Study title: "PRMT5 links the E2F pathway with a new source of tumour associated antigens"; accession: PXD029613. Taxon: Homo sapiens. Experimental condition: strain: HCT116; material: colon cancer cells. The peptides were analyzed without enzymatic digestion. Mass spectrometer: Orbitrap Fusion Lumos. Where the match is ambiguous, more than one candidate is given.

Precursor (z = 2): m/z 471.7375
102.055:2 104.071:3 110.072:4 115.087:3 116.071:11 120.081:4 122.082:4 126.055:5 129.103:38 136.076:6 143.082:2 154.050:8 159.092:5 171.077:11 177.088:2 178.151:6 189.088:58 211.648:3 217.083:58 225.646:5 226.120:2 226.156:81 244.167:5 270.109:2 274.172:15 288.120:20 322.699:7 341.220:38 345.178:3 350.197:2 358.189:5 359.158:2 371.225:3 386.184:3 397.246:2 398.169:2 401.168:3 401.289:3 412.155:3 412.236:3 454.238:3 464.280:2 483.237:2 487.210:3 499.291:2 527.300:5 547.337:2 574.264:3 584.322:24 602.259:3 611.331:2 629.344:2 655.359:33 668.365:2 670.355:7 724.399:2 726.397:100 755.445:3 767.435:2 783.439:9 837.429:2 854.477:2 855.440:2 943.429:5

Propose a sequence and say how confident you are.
{"SEAAGWPKP": "99%"}

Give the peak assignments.
116.071 → y1 +P
244.167 → y2 +K
341.220 → y3 +P
527.300 → y4 +W
584.322 → y5 +G
655.359 → y6 +A
726.397 → y7 +A
855.440 → y8 +E
217.083 → b2 +SE
288.120 → b3 +A
359.158 → b4 +A
602.259 → b6 +GW
226.156 → y2-H2O
837.429 → y8-H2O
270.109 → b3-H2O
398.169 → b5-H2O
189.088 → a2
574.264 → a6
115.087 → internal AA-CO
143.082 → internal AA
386.184 → internal AAGW
412.236 → internal WPK
102.055 → imm E
159.092 → imm W

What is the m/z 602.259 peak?
m/z 602.259 represents b6, namely the first 6 residues (SEAAGW), charge 1+.

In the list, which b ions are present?
b2, b3, b4 and b6.

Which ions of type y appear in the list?
y1, y2, y3, y4, y5, y6, y7 and y8.

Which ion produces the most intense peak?
m/z 726.397 is labelled y7, which refers to the last 7 residues (AAGWPKP), charge 1+.